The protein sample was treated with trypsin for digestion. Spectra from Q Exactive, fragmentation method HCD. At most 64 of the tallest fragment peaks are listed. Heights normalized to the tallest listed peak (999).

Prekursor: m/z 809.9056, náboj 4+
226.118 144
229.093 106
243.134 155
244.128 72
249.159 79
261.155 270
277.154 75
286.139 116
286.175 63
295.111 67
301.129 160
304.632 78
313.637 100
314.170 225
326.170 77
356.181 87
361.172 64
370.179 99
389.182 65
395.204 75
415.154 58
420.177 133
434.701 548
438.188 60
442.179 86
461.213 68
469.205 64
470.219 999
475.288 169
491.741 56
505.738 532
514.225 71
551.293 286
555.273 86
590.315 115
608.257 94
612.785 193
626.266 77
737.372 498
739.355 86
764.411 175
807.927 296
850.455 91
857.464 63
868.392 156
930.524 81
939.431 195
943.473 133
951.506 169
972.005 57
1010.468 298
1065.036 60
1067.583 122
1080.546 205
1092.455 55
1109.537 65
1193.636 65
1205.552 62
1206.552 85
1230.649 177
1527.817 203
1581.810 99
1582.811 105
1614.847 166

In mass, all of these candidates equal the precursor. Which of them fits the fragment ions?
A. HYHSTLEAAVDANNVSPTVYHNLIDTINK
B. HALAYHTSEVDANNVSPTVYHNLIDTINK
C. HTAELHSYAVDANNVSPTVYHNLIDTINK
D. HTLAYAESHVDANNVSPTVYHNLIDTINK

The peptide is HYHSTLEAAVDANNVSPTVYHNLIDTINK (A). Counting the matched b and y ions gives 26 for A, 16 for B, 18 for C and 16 for D.

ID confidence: confident
Labelled peaks: {"b(8)(2+)": 470.219, "b(7)(2+)": 434.701, "b(9)(2+)": 505.738, "b(9)": 1010.468, "y(14)(2+)": 807.927, "y(2)": 261.155, "int. LEA": 314.170, "y(13)": 1527.817, "b(8)": 939.431, "b(11)(2+)": 612.785, "y(10)": 1230.649, "y(13)(2+)": 764.411, "y(4)": 475.288, "y(14)": 1614.847, "b(2)": 301.129, "b(7)": 868.392, "int. LE": 243.134, "b(3)-H2O": 420.177, "y(9)": 1067.583, "int. AVD": 286.139, "y(5)": 590.315, "int. NN": 229.093, "b(5)(2+)": 313.637, "b(6)(2+)": 370.179, "b(5)-H2O": 608.257, "b(6)": 739.355, "b(10)(2+)": 555.273, "b(11)-H2O": 1206.552, "y(8)": 930.524, "b(5)-H2O(2+)": 304.632, "b(5)": 626.266, "y(2)-NH3": 244.128, "b(8)-H2O(2+)": 461.213, "b(10)": 1109.537, "b(6)-H2O(2+)": 361.172, "y(15)(2+)": 857.464, "b(3)": 438.188, "int. DANN": 415.154}